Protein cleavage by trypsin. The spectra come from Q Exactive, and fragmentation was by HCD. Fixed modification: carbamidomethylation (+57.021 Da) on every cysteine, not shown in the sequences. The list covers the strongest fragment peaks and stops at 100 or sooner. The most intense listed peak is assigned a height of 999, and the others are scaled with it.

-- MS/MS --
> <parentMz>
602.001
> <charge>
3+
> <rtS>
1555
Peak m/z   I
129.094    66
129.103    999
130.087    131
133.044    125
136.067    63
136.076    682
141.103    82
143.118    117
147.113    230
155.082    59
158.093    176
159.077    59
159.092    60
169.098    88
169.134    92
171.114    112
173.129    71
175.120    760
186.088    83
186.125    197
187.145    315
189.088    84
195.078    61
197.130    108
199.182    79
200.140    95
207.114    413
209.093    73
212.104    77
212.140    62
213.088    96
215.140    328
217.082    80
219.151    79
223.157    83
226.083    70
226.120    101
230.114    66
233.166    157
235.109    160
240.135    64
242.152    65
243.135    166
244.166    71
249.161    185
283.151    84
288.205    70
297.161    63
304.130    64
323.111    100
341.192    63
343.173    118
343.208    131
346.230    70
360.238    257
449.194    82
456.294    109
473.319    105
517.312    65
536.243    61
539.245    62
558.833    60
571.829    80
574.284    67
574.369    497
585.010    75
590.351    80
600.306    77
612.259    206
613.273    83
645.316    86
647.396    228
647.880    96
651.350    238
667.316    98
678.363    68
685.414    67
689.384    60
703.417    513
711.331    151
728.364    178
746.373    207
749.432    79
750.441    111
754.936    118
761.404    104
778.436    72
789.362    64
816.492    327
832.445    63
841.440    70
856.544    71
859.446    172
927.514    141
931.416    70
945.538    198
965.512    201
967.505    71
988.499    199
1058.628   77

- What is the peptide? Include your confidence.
  KTQSEATLEIETLGKR 99%

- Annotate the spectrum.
  y1-NH3 158.093; y1 175.120; b2-H2O 212.140; y3-NH3 343.208; y3 360.238; y4-NH3 456.294; y4 473.319; y10-NH3(2+) 571.829; b5 574.284; y5 574.369; b6 645.316; y6 703.417; b7-H2O 728.364; b7 746.373; y7 816.492; b8-H2O 841.440; b8 859.446; y8-H2O 927.514; y8 945.538; b9 988.499; y9 1058.628

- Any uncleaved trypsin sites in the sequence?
  After K1 and K15; 2 in total.